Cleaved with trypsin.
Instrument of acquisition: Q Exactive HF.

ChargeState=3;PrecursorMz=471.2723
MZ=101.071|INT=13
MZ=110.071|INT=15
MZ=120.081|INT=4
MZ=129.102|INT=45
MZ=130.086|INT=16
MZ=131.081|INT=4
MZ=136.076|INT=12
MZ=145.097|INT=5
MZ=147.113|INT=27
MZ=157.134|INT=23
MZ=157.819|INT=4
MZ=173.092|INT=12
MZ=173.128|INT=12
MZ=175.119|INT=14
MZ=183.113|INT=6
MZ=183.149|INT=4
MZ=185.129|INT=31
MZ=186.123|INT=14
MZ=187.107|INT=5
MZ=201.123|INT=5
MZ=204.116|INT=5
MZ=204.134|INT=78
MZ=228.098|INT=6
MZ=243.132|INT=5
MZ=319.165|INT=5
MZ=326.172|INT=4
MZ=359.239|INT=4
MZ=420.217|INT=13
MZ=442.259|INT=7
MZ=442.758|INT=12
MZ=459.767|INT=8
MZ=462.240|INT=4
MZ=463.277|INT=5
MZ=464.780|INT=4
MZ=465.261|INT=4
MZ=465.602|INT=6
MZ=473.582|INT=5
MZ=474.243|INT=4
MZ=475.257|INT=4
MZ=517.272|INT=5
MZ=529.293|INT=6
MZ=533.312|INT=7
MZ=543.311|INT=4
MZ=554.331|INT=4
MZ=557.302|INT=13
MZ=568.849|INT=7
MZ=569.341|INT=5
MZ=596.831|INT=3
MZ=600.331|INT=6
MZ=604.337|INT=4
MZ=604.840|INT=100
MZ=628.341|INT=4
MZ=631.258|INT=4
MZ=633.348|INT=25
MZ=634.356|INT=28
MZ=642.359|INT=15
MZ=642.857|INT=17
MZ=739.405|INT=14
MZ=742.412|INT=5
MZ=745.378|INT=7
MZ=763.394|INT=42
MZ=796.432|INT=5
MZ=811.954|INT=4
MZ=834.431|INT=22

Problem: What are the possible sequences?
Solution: RVVDSLGRPIDGK
Posterior probability: 99%
Could also be: nothing close

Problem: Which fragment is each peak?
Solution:
ion	m/z
y1	147.113
y2	204.134
y3	319.165
y5	529.293
y7	742.412
b5	557.302
b8++	442.259
b11++	604.840
b12++	633.348
y1-H2O	129.102
y1-NH3	130.086
y2-H2O	186.123
y2-NH3	187.107
b2-NH3++	120.081
precursor-H2O+++	465.261
precursor-NH3+++	465.602
internal PID	326.172

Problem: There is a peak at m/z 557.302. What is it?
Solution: The signal at m/z 557.302 is annotated b5: the first 5 residues (RVVDS), charge 1+.

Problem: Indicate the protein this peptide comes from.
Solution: ATP synthase subunit alpha (atpA, P27179), residues 107 to 119.